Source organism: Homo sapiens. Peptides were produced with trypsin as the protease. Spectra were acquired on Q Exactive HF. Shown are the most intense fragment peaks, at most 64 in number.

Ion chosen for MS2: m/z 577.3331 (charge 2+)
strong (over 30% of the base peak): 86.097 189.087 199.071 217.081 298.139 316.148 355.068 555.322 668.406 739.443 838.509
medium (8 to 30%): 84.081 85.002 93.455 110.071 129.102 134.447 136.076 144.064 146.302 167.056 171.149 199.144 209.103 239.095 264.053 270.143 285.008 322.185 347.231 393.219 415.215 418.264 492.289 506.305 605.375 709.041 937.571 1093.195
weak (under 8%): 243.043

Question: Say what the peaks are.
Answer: y3 at 347.231, y4 at 418.264, y5 at 555.322, y6 at 668.406, y7 at 739.443, y8 at 838.509, y9 at 937.571, b2 at 217.081, b3 at 316.148, b4 at 415.215, y1-H2O at 129.102, b2-H2O at 199.071, b3-H2O at 298.139, a2 at 189.087, internal VV-CO at 171.149, internal VV at 199.144, internal HA at 209.103, internal ALH at 322.185, internal ALHA at 393.219, immonium K-NH3 at 84.081, immonium L/I at 86.097, immonium H at 110.071

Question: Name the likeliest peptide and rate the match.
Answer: {"DTVVALHALSK": 0.99}

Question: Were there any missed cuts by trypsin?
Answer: Zero missed sites.